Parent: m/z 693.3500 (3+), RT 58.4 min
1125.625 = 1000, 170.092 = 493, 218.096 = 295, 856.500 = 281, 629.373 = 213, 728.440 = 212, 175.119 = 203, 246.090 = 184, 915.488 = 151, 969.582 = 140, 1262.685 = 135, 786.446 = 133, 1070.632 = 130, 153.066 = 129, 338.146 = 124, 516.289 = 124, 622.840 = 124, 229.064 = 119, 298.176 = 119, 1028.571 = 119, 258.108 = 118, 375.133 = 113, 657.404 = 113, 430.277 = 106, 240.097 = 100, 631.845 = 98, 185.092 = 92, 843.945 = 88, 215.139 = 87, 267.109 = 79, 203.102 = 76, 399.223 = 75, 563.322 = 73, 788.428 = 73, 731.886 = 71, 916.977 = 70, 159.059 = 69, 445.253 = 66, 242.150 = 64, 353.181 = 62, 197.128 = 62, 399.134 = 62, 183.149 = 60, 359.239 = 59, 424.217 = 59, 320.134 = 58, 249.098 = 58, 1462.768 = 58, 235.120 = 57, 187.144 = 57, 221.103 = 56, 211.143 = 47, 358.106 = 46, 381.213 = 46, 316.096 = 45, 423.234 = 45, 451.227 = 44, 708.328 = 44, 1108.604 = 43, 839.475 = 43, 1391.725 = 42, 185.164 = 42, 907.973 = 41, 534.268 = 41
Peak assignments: {"175.119": "y_1", "183.149": "internal PL-28", "211.143": "internal PL", "218.096": "a_2", "229.064": "b_2-17", "235.120": "internal HP", "240.097": "internal EQ-18", "242.150": "internal QI", "246.090": "b_2", "249.098": "internal EH-18", "258.108": "internal EQ", "267.109": "internal EH", "320.134": "internal AEH-18", "338.146": "internal AEH", "358.106": "b_3-17", "359.239": "y_3", "375.133": "b_3", "430.277": "y_4", "451.227": "internal IAEH", "622.840": "y_11-18^2", "631.845": "y_11^2", "657.404": "y_6", "731.886": "y_13^2", "786.446": "y_7", "788.428": "y_14^2", "843.945": "y_15-17^2", "907.973": "y_16-18^2", "915.488": "y_8", "916.977": "y_16^2", "1028.571": "y_9", "1108.604": "y_10-17", "1125.625": "y_10", "1262.685": "y_11", "1391.725": "y_12", "1462.768": "y_13"}
Best candidate: NMEQIAEHPLEENLAALR - almost certain, 99%
Modifications: none
Chemical formula: C88H144N26O30S
Error: +0.9 ppm
Explained intensity: 59%
Bond coverage: 14 of 17
Protein's organism: Escherichia coli
Order taken from the database: N1-M2, N13-L14, A16-L17
Further peaks fit a co-eluting peptide: TTLTLQVIAAAQR [z=2] - b_2 203.102, y_4 445.253, y_5 516.289, y_6 629.373, y_7 728.440, y_8 856.500, y_9 969.582, y_10 1070.632

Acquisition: Organism of origin: Escherichia coli. The proteins underwent trypsin digestion. Run on Q Exactive, fragmented with HCD.